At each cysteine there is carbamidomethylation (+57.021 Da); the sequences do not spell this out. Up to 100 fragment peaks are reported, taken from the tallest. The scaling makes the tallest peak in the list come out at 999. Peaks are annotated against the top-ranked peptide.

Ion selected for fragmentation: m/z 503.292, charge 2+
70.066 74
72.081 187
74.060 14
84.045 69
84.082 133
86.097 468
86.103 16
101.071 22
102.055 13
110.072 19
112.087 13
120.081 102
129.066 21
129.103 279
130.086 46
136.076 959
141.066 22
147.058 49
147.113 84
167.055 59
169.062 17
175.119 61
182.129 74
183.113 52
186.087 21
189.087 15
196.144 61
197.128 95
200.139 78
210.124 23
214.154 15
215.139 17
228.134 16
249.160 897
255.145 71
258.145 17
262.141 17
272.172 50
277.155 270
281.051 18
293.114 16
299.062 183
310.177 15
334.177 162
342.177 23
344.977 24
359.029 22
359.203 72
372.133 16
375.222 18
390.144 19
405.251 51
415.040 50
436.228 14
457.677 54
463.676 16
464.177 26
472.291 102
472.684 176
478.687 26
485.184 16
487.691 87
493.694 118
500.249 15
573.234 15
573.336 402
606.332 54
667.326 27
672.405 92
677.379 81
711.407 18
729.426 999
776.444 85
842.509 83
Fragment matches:
* 175.119 = y1
* 272.172 = y2
* 359.203 = y3
* 472.291 = y4
* 573.336 = y5
* 672.405 = y6
* 729.426 = y7
* 842.509 = y8
* 277.155 = b2
* 334.177 = b3
* 255.145 = y2-NH3
* 342.177 = y3-NH3
* 228.134 = y4-NH3²⁺
* 249.160 = a2
* 197.128 = int(TL-H2O)
* 215.139 = int(TL)
* 258.145 = int(GVT)
* 70.066 = P immonium
* 72.081 = V immonium
* 74.060 = T immonium
* 86.097 = L/I immonium
* 112.087 = R-NH3 immonium
* 136.076 = Y immonium
Likeliest peptide: YLGVTLSPR
Match probability: 99%
Chemical formula: C46H76N12O13 | Theoretical neutral mass: 1004.5655 Da | Share of listed intensity explained: 67% | Species: Homo sapiens | Residues whose order the peaks leave open: none

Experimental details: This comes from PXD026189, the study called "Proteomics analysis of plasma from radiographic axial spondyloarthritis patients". Derived from Homo sapiens. The sample: material: depleted plasma; time: baseline; treatment: none (pre-treatment); clinical group: axial spondyloarthritis, non-responder. Protease for the digest: trypsin. MS used: Q Exactive HF.